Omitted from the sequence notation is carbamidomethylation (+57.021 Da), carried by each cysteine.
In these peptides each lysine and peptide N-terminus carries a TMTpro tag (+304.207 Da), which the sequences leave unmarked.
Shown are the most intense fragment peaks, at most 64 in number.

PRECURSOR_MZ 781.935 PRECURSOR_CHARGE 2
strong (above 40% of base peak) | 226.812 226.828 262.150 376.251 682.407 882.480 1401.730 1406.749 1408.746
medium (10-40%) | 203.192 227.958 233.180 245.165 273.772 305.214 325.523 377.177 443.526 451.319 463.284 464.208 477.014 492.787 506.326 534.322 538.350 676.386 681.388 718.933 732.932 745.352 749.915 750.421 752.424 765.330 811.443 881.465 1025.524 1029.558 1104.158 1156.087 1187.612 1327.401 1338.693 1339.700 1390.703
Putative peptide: ASAFAEGSSK
Chance of being right: 99%
Mods: only the fixed ones
Formula: C56[13C]14H113N13[15N]4O22
Explained intensity: 37%
Taxon: Bdellovibrio bacteriovorus
Measured neutral mass: 1561.855 Da
Order not fixed by the main ion series: G7-S8
Assigned peaks: 451.319 = y1; 538.350 = y2; 682.407 = y4; 811.443 = y5; 882.480 = y6; 1029.558 = y7; 1187.612 = y9; 376.251 = b1; 463.284 = b2; 534.322 = b3; 681.388 = b4; 752.424 = b5; 881.465 = b6; 1025.524 = b8; 506.326 = a3; 305.214 = whole tag

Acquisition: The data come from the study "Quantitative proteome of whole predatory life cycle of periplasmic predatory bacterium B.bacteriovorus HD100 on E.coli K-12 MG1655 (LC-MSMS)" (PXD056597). The origin of the sample is Bdellovibrio bacteriovorus HD100. The sample: strain: HD100 and K-12 MG1655; material: cell pellet; genotype: wild type; medium: Ca/HEPES buffer. Digestion of the proteins employed trypsin. Source instrument: Orbitrap Fusion Lumos.